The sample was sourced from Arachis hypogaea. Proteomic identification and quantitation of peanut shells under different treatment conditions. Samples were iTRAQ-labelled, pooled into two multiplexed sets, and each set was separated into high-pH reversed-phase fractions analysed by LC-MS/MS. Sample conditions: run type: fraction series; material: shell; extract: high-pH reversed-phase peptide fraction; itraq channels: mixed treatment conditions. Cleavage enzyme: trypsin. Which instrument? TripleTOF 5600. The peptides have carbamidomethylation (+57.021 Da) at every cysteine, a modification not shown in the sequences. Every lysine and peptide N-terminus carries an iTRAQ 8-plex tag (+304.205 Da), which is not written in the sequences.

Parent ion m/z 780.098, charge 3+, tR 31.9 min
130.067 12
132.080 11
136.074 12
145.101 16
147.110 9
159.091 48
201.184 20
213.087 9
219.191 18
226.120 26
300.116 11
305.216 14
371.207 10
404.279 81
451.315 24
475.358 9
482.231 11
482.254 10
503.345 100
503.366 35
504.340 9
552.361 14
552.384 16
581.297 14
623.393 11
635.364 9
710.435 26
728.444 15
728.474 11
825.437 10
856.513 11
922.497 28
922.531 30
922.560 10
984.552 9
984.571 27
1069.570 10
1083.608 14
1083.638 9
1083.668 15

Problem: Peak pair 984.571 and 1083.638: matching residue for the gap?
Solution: The separation is 99.067, consistent with valine (V) at residue mass 99.068.

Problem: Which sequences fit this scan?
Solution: VVPQAGQVWFPDSATK [secure, 99%]

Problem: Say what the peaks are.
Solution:
m/z 451.315: y1 +K
m/z 552.361: y2 +T
m/z 623.393: y3 +A
m/z 710.435: y4 +S
m/z 922.497: y6 +PD
m/z 1069.570: y7 +F
m/z 404.279: b1 +V
m/z 503.345: b2 +V
m/z 856.513: b6
m/z 984.571: b7 +Q
m/z 1083.638: b8 +V
m/z 475.358: a2
m/z 213.087: int(PD)
m/z 300.116: int(PDS)
m/z 482.231: int(PQAGQ)
m/z 581.297: int(PQAGQV)
m/z 159.091: immonium W

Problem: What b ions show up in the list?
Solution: b1, b2, b6, b7 and b8.

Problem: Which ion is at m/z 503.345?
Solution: The peak at m/z 503.345 is b2: the first 2 residues (VV), charge 1+.